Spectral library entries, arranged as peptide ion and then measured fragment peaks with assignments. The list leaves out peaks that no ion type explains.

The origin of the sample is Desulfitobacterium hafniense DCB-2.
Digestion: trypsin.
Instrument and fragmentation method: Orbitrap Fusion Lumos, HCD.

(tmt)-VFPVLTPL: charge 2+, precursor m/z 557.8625
120.082,47 <F immonium>
229.157,999 <y2>
230.172,273 <cleaved tag>
301.246,132 <a1>
329.242,398 <b1>
476.312,653 <b2>
573.364,118 <b3>
644.439,280 <a4>
672.434,397 <b4>
785.521,193 <b5>
Reliability: confident

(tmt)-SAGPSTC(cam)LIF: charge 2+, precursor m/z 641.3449
120.082,85 <F immonium>
133.044,302 <C(cam) immonium>
166.088,62 <y1>
230.172,155 <cleaved tag>
279.173,78 <y2>
317.205,124 <b1>
360.247,58 <a2>
388.243,235 <b2>
445.265,999 <b3>
601.356,91 <a5>
611.340,172 <b5-18>
629.351,370 <b5>
702.404,138 <a6>
712.389,404 <b6-18>
730.399,453 <b6>
862.436,468 <a7>
872.420,125 <b7-18>
890.431,861 <b7>
975.520,208 <a8>
1003.516,224 <b8>
Reliability: confident

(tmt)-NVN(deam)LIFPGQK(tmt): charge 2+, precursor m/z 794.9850
230.172,999 <cleaved tag>
344.216,239 <b1>
376.279,433 <y1>
415.290,103 <a2>
443.286,98 <b2>
558.313,388 <b3>
658.414,357 <y4>
671.398,108 <b4>
805.485,110 <y5>
Reliability: confident

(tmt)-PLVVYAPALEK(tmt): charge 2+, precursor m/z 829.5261
230.172,999 <cleaved tag>
376.279,544 <y1>
412.317,274 <a2>
440.311,524 <b2>
505.324,158 <y2>
511.387,142 <a3>
539.381,756 <b3>
618.410,141 <y3>
638.451,623 <b4>
786.500,780 <y5>
801.517,380 <b5>
857.540,192 <y6>
872.552,179 <b6>
1020.601,220 <y7>
1119.671,148 <y8>
Reliability: confident

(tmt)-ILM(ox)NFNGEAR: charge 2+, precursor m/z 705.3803
120.082,92 <F immonium>
158.094,93 <y1-17>
175.121,226 <y1>
229.132,89 <y2-17>
230.172,999 <cleaved tag>
246.158,335 <y2>
315.262,442 <a1>
343.258,311 <b1>
428.348,100 <a2>
456.343,205 <b2>
539.381,99 <b3-64>
653.425,153 <b4-64>
673.381,474 <p-64(2+)>
800.494,68 <b5-64>
807.381,123 <y7>
890.419,167 <y8-64>
914.537,55 <b6-64>
1003.503,314 <y9-64>
1100.603,75 <b8-64>
Reliability: confident